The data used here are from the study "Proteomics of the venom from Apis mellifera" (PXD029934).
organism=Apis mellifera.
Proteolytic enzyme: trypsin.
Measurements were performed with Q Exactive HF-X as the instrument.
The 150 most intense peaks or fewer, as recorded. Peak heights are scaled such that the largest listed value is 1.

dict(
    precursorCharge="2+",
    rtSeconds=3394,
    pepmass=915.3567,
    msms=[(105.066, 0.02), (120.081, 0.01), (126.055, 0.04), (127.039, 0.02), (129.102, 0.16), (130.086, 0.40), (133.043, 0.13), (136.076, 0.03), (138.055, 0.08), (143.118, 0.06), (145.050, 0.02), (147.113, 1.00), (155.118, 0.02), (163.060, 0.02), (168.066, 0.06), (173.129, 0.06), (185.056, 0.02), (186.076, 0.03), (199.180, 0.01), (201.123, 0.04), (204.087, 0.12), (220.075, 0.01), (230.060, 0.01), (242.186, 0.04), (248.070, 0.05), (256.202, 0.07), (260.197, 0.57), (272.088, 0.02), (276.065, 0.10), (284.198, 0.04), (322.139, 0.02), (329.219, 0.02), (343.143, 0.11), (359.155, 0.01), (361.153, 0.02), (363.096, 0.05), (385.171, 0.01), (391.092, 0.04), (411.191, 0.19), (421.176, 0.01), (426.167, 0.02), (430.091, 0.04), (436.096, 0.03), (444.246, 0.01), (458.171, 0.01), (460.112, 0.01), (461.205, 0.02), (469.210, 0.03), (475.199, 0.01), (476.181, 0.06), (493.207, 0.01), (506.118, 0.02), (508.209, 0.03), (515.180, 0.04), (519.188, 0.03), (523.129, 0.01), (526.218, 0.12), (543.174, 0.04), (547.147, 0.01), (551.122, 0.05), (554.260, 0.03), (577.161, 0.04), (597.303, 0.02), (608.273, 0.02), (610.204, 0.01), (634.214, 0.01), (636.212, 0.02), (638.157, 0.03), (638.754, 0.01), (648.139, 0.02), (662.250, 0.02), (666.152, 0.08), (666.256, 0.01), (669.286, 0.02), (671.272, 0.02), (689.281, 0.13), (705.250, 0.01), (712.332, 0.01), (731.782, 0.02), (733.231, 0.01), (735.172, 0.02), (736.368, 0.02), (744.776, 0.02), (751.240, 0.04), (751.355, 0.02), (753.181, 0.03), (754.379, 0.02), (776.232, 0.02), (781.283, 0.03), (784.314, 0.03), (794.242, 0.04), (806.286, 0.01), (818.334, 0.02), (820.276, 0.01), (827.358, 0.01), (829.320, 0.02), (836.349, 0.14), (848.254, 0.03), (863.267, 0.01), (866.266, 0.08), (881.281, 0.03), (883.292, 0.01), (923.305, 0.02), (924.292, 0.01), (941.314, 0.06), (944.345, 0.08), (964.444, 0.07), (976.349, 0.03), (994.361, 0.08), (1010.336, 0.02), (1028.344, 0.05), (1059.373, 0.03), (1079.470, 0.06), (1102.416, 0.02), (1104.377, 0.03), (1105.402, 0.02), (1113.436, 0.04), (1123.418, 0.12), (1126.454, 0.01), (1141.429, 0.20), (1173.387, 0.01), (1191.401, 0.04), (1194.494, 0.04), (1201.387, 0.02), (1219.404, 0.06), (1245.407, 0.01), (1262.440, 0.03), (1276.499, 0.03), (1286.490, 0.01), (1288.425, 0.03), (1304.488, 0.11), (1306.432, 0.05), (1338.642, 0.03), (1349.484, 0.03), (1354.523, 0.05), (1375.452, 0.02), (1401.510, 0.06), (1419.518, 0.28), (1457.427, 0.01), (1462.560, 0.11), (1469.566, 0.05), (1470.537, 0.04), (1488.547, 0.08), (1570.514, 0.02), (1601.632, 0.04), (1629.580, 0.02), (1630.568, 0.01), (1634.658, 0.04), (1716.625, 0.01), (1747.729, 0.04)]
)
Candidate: LSC(+57.02)DC(+57.02)DDKFYDC(+47.98)LK, fairly confident, 90%
Mods: carbamidomethylation on C3, carbamidomethylation on C5 and trioxidation on C12
Molecular formula: C74H112N18O30S3
Precursor mass error: +1.9 ppm
Cleavages seen: 13 of 13
Observed mass: 1828.699 Da
What each peak is: 120.081 imm F, 129.102 y(1)-H2O, 130.086 y(1)-NH3, 133.043 imm C(cam), 136.076 imm Y, 147.113 y(1), 173.129 a(2), 201.123 b(2), 220.075 internal SC(+57.02)-CO, 230.060 internal SC(+57.02)-H2O, 242.186 y(2)-H2O, 248.070 internal SC(+57.02), 260.197 y(2), 276.065 internal C(+57.02)D, 343.143 b(3)-H2O, 359.155 internal DDK, 361.153 b(3), 363.096 internal SC(+57.02)D, 391.092 internal DC(+57.02)D, 411.191 y(3), 426.167 internal FYD, 430.091 internal YDC(+47.98), 436.096 internal C(+57.02)DC(+57.02), 458.171 b(4)-H2O, 476.181 b(4), 506.118 internal DC(+57.02)DD, 508.209 y(4)-H2O, 519.188 internal C(+57.02)DDK, 523.129 internal SC(+57.02)DC(+57.02), 526.218 y(4), 543.174 internal YDC(+47.98)L, 551.122 internal C(+57.02)DC(+57.02)D, 554.260 internal DKFY, 577.161 internal FYDC(+47.98), 636.212 b(5), 671.272 y(5)-H2O, 689.281 y(5), 733.231 b(6)-H2O, 751.240 b(6), 806.286 y(12)-H2O²⁺, 818.334 y(6)-H2O, 836.349 y(6), 848.254 b(7)-H2O, 866.266 b(7), 964.444 y(7), 976.349 b(8)-H2O, 994.361 b(8), 1079.470 y(8), 1113.436 a(9), 1123.418 b(9)-H2O, 1141.429 b(9), 1194.494 y(9), 1276.499 a(10), 1286.490 b(10)-H2O, 1304.488 b(10), 1354.523 y(10), 1401.510 b(11)-H2O, 1419.518 b(11), 1469.566 y(11), 1570.514 b(12), 1629.580 y(12), 1716.625 y(13)